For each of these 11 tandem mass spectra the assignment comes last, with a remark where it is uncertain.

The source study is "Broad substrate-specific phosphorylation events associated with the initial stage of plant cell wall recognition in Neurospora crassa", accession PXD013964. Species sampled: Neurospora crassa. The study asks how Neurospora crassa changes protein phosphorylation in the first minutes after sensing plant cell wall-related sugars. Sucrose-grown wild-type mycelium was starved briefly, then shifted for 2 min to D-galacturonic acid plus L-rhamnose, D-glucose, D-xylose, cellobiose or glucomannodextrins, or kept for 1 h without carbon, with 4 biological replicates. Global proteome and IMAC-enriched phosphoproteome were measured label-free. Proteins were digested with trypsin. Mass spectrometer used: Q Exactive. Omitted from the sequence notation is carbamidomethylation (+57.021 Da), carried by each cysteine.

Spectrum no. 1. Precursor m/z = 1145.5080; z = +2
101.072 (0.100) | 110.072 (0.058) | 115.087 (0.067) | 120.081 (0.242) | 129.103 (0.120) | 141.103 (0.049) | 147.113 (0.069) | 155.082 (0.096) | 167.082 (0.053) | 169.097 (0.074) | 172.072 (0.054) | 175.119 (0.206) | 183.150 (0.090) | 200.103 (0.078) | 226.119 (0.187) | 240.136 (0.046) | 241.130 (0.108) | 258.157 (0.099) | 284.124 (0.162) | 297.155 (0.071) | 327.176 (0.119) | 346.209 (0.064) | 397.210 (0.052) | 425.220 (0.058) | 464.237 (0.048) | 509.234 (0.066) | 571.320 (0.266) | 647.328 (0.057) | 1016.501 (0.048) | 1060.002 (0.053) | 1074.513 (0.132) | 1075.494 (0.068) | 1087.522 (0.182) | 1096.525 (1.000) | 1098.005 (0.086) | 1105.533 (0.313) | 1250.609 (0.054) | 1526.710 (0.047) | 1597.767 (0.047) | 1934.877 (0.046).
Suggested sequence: TRS(+79.97)HMAFENTSTSIAAAQMR - high
Fragment ions: 101.07 imm. Q, 110.07 imm. H, 120.08 imm. F, 175.12 y1, 200.10 internal-AQ, 241.13 b2-NH3, 258.16 b2, 327.18 b3-H3PO4, 464.24 b4-H3PO4, 647.33 y6, 1096.53 parent-H3PO4^2, 1250.61 y12, 1526.71 y14, 1597.77 y15, 1934.88 y18-H3PO4

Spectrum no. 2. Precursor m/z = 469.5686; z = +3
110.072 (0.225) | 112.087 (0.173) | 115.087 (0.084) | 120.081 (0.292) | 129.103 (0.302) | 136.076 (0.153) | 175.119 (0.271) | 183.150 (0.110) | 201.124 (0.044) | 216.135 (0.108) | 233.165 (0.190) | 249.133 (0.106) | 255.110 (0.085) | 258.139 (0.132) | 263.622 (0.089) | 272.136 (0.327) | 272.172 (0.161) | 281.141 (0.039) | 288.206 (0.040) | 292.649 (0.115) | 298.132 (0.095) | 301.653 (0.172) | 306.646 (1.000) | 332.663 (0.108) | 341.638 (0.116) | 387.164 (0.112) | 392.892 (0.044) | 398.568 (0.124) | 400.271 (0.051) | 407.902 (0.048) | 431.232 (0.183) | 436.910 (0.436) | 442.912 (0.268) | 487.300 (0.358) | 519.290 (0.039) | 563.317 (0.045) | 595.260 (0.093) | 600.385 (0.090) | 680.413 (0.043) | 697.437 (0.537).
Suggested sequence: DRDRS(+79.97)PLSKPR - very high
Fragment ions: 112.09 imm. R-NH3, 175.12 y1, 201.12 internal-LS, 216.14 internal-SK, 255.11 b2-NH3, 263.62 b4-NH3^2, 272.14 b2, 272.17 y2, 306.65 b5-H3PO4^2, 387.16 b3, 400.27 y3, 436.91 parent-H3PO4^3, 487.30 y4, 600.39 y5, 680.41 y6-NH3, 697.44 y6

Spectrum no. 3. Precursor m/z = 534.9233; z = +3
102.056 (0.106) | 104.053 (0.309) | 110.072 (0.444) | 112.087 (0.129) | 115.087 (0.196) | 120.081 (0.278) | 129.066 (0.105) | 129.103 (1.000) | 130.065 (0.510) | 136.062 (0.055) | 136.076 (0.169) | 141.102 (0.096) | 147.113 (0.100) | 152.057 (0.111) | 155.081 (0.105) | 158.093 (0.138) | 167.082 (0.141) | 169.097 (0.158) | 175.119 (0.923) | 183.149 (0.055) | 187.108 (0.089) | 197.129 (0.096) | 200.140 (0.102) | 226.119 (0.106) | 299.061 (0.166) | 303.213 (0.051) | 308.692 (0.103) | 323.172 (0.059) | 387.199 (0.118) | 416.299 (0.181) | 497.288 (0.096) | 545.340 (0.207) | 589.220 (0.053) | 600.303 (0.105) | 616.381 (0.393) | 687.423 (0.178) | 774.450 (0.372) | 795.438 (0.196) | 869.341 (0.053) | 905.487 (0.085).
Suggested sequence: AKS(+79.97)ETTMSAAELKR - moderate or AKSET(+79.97)TMSAAELKR - very low or AKSETT(+79.97)MSAAELKR - very low
Fragment ions, taking the likeliest candidate: 102.06 imm. E, 104.05 imm. M, 112.09 imm. R-NH3, 158.09 y1-NH3, 175.12 y1, 200.14 b2, 303.21 y2, 308.69 y5^2, 416.30 y3, 545.34 y4, 600.30 b6-H3PO4, 616.38 y5, 687.42 y6, 774.45 y7, 905.49 y8

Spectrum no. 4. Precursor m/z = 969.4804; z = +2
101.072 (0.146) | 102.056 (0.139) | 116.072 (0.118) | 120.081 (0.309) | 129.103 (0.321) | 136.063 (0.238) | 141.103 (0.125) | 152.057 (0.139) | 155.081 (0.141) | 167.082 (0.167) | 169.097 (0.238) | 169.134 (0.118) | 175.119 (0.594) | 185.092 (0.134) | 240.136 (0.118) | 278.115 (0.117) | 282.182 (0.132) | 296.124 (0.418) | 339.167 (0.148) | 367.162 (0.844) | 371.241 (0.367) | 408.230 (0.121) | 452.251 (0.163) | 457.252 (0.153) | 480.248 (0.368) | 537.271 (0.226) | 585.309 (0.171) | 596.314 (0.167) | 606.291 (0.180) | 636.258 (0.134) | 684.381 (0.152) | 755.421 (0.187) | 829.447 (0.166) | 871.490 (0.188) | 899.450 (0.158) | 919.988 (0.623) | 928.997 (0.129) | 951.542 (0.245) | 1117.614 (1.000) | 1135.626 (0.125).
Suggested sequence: (-17.03)-QSPALGS(+79.97)VPSPVAVQGPGAR - moderate or (-17.03)-QSPALGSVPS(+79.97)PVAVQGPGAR - very low
Fragment ions, taking the likeliest candidate: 101.07 imm. Q, 141.10 internal-PA-CO, 155.08 internal-GP, 167.08 internal-SP-H2O, 169.10 internal-PA, 175.12 y1, 185.09 internal-SP, 278.12 b3-H2O, 282.18 internal-PAL, 296.12 b3, 339.17 a4, 367.16 b4, 452.25 a5, 457.25 y5, 480.25 b5, 537.27 b6, 585.31 y6, 606.29 b7-H3PO4, 684.38 y7, 755.42 y8, 951.54 y10, 1117.61 y12-H2O, 1135.63 y12

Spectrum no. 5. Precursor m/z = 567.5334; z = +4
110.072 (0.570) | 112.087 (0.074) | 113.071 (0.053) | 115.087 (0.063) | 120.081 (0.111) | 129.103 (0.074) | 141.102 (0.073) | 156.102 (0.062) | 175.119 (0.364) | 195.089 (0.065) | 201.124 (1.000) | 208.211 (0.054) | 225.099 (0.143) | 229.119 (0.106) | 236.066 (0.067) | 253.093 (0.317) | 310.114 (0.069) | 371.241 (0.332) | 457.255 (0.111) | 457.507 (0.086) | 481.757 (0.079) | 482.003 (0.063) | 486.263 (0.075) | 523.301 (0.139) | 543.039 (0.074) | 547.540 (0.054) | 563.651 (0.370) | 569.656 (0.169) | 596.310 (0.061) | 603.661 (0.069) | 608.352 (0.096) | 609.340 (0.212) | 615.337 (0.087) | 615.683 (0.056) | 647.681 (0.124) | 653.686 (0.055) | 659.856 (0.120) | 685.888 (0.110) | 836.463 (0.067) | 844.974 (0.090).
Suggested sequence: DIDHGMISVRPPSRPAS(+79.97)PVR - moderate or DIDHGMISVRPPS(+79.97)RPASPVR - very low
Fragment ions, taking the likeliest candidate: 110.07 imm. H, 112.09 imm. R-NH3, 175.12 y1, 195.09 internal-HG, 201.12 a2, 225.10 internal-DH-CO, 229.12 b2, 253.09 internal-DH, 310.11 internal-DHG, 371.24 y3, 523.30 y10-H3PO4^2, 543.04 parent-H3PO4^4, 596.31 y16^3, 608.35 y6-H3PO4, 844.97 y16-H3PO4^2

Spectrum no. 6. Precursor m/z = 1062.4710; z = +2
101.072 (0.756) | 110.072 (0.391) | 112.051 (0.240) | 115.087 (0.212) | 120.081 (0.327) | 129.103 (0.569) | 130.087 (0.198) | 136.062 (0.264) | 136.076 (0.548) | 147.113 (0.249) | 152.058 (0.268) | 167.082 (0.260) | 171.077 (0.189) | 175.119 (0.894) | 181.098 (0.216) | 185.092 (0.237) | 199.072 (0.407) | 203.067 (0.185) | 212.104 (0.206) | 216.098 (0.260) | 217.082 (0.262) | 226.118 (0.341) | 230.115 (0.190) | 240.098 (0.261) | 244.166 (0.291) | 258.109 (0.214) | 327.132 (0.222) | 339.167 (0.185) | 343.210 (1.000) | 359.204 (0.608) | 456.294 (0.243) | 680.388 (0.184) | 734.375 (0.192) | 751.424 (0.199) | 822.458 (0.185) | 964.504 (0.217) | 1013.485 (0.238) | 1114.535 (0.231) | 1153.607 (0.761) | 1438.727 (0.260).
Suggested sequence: DTQSSS(+79.97)PTSPSFAASHLPAR - very low or DTQSSSPTS(+79.97)PSFAASHLPAR - very low or DTQSS(+79.97)SPTSPSFAASHLPAR - very low or DTQS(+79.97)SSPTSPSFAASHLPAR - very low
Fragment ions, taking the likeliest candidate: 101.07 imm. Q, 110.07 imm. H, 120.08 imm. F, 167.08 internal-SP-H2O, 175.12 y1, 185.09 internal-SP, 199.07 b2-H2O, 212.10 internal-TQ-H2O, 216.10 internal-QS, 217.08 b2, 230.12 internal-TQ, 327.13 b3-H2O, 343.21 y3, 456.29 y4, 680.39 y6, 751.42 y7, 822.46 y8, 1013.49 parent-H3PO4^2, 1153.61 y11, 1438.73 y14

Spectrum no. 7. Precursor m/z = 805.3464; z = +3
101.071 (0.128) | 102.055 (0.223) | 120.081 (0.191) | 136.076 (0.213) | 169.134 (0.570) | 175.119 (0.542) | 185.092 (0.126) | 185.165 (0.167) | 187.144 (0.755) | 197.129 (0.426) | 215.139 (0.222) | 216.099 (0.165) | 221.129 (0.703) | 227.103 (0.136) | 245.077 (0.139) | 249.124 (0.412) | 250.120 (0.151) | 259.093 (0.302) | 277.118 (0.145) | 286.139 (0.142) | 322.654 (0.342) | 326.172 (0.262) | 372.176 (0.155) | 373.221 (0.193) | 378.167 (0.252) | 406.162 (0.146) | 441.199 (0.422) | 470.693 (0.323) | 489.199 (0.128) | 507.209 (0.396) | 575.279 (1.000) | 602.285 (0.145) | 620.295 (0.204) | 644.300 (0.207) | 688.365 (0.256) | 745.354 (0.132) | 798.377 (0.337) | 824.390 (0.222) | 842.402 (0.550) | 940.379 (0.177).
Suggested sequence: TFEEILGDEPVEDPTS(+79.97)PSTDR - high
Fragment ions: 102.06 imm. E, 120.08 imm. F, 169.13 internal-PV-CO, 175.12 y1, 185.09 internal-PS, 197.13 internal-PV, 221.13 a2, 227.10 internal-EP, 245.08 internal-DE, 249.12 b2, 259.09 internal-EE, 277.12 internal-FE, 286.14 internal-LGD, 322.65 y6-H3PO4^2, 326.17 internal-EPV, 372.18 internal-EEI, 378.17 b3, 406.16 internal-FEE, 441.20 internal-DEPV, 470.69 y8^2, 489.20 b4-H2O, 507.21 b4, 575.28 y5, 602.29 b5-H2O, 620.30 b5, 644.30 y6-H3PO4, 745.35 y7-H3PO4, 842.40 y8-H3PO4, 940.38 y8

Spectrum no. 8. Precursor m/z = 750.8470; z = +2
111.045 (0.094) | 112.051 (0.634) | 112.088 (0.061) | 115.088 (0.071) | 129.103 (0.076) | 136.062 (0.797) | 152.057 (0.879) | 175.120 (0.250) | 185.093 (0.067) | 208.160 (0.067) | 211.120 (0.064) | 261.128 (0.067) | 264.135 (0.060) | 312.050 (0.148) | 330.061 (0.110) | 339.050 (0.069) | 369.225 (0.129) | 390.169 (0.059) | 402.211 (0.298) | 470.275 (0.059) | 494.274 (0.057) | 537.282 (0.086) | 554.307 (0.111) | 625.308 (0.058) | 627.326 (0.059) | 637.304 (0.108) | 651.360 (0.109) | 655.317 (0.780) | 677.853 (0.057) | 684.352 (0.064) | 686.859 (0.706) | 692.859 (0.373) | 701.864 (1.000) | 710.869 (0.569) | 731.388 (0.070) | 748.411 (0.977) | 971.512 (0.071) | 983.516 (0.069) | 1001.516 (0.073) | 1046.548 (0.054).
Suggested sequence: ATTT(+79.97)STSTTVTPPR - low or ATT(+79.97)TSTSTTVTPPR - very low or AT(+79.97)TTSTSTTVTPPR - very low
Fragment ions, taking the likeliest candidate: 112.09 imm. R-NH3, 175.12 y1, 369.23 y3, 470.28 y4, 701.86 parent-H3PO4^2, 1046.55 y10

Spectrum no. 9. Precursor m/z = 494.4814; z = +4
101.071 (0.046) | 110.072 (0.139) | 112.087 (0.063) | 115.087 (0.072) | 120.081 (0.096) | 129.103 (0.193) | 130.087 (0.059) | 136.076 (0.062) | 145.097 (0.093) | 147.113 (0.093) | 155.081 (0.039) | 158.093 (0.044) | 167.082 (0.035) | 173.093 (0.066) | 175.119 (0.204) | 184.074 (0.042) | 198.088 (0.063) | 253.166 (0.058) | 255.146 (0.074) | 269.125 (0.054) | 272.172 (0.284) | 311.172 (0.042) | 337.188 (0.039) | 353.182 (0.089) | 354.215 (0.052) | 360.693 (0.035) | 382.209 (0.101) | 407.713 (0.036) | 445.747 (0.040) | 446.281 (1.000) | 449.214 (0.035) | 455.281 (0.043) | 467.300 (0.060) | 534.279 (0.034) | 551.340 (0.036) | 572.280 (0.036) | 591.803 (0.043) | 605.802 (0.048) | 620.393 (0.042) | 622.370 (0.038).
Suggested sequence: TAAAGAAAAHDSLKS(+79.97)PGENR - low or TAAAGAAAAHDS(+79.97)LKSPGENR - very low
Fragment ions, taking the likeliest candidate: 110.07 imm. H, 112.09 imm. R-NH3, 145.10 a2, 155.08 b2-H2O, 158.09 y1-NH3, 173.09 b2, 175.12 y1, 572.28 y5

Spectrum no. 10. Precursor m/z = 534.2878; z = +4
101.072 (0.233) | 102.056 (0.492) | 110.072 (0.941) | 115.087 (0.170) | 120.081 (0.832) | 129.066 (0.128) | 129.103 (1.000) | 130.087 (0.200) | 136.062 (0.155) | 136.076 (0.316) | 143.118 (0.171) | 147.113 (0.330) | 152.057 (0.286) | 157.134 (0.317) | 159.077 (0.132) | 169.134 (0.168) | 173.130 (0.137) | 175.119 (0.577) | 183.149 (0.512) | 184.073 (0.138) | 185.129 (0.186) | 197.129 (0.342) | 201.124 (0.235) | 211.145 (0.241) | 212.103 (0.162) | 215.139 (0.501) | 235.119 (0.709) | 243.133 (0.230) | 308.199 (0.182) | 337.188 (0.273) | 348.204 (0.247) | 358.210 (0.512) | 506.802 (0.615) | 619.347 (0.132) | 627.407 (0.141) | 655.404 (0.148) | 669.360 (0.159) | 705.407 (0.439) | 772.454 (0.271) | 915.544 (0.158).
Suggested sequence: KQSIT(+79.97)ELELPPIPHLPNK - low or KQS(+79.97)ITELELPPIPHLPNK - low
Fragment ions, taking the likeliest candidate: 101.07 imm. Q, 102.06 imm. E, 110.07 imm. H, 120.08 b2-H2O^2, 129.10 y1-H2O, 130.09 y1-NH3, 147.11 y1, 308.20 internal-LPP, 348.20 internal-IPH, 358.21 y3, 506.80 y9^2, 619.35 y11-NH3^2, 705.41 y6, 915.54 y8

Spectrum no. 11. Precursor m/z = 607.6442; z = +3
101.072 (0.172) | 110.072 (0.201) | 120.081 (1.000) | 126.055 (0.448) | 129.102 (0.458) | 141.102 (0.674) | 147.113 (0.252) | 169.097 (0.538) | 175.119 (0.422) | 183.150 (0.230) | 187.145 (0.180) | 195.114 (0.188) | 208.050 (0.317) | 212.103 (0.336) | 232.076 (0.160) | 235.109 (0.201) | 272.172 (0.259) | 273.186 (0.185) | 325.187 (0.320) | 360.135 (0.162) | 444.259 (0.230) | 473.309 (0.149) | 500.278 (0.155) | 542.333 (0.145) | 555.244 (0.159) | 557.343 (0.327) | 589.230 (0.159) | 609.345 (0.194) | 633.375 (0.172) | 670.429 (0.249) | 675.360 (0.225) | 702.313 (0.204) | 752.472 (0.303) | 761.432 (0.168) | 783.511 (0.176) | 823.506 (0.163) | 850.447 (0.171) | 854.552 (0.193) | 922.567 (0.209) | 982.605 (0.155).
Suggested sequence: FDDPNLVVAPLS(+79.97)PTKK - very high
Fragment ions: 120.08 imm. F, 129.10 y1-H2O, 147.11 y1, 235.11 a2, 325.19 internal-PNL, 473.31 y4, 542.33 y5-H3PO4, 589.23 b5, 702.31 b6, 752.47 y7-H3PO4, 823.51 y8-H3PO4, 850.45 y7, 922.57 y9-H3PO4